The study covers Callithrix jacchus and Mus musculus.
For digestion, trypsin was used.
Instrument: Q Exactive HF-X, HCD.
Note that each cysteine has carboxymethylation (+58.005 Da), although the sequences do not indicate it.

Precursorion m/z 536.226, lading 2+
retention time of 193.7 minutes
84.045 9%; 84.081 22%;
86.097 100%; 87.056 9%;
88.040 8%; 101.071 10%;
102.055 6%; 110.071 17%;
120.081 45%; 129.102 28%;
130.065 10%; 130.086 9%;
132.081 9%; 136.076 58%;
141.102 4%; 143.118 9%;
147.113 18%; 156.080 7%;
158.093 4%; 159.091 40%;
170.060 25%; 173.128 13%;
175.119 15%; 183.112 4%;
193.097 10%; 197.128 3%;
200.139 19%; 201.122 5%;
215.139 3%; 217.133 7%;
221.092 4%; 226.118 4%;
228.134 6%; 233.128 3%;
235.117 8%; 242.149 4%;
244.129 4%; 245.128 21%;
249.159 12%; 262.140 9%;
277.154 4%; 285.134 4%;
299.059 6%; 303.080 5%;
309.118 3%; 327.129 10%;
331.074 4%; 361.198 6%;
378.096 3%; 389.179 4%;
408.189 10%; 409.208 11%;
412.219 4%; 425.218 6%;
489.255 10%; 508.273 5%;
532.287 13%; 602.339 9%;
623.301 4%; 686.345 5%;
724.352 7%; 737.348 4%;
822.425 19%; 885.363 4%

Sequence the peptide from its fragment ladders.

The precursor appears at m/z 536.226 with charge 2+; its neutral mass is 1070.437 Da.

The y ions, taken from the C-terminus, build up from water plus a proton (19.018):
y1 147.113: +128.095 = K
y2 262.140: +115.027 = D
y3 409.208: +147.068 = F
y4 508.273: +99.065 = V
y5 623.301: +115.028 = D
y6 724.352: +101.051 = T
y7 885.363: +161.011 = C(+58.01)
Subtract the last y ion from the whole peptide (MH+): 186.08 = W

Match = WCTDVFDK, mass (calc.) = 1070.438 Da.

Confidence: 0.99
Fragment ions: y1 +K = 147.113 | y2 +D = 262.140 | y3 +F = 409.208 | y4 +V = 508.273 | y5 +D = 623.301 | y6 +T = 724.352 | y7 +C = 885.363 | y1-H2O = 129.102 | y1-NH3 = 130.086 | y2-H2O = 244.129 | CTD internal = 378.096 | imm(K-NH3) = 84.081 | imm(D) = 88.040 | imm(F) = 120.081 | imm(W) = 159.091